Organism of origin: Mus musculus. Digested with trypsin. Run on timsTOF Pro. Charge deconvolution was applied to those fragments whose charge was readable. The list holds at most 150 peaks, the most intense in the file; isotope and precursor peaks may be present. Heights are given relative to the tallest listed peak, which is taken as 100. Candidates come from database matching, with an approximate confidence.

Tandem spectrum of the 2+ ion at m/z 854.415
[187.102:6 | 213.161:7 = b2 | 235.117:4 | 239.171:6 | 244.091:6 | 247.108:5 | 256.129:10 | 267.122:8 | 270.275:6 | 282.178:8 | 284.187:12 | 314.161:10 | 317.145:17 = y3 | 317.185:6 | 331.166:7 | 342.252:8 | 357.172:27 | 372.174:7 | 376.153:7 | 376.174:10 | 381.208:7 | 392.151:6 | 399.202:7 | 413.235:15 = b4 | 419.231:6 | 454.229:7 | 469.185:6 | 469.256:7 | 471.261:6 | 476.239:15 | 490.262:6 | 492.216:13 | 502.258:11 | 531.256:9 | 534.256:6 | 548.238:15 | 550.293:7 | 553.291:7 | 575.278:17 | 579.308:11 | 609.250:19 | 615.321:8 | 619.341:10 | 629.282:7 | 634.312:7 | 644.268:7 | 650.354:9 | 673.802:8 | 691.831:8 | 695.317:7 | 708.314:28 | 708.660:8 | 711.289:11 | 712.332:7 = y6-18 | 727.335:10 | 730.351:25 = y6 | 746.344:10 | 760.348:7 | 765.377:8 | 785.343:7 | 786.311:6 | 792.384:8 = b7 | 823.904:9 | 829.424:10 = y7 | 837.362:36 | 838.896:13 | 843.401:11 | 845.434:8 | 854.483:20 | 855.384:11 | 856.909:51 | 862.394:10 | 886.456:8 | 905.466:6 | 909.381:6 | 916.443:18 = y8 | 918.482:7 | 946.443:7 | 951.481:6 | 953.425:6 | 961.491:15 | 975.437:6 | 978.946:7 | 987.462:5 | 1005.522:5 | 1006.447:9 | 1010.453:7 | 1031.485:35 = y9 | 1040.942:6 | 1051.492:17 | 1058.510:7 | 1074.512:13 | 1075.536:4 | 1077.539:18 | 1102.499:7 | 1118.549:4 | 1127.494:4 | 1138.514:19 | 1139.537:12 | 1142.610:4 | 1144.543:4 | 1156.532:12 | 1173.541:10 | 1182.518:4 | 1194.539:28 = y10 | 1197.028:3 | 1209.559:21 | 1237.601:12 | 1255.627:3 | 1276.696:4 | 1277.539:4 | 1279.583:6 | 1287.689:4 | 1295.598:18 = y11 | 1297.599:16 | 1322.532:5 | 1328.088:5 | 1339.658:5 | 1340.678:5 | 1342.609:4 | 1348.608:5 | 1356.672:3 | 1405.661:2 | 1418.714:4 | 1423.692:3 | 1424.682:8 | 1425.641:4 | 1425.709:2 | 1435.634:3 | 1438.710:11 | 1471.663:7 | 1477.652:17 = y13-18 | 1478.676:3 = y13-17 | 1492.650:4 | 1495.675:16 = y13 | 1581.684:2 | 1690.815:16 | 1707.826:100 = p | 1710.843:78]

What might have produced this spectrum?
VLAETYDSVYLHPNS
Conf.: 99%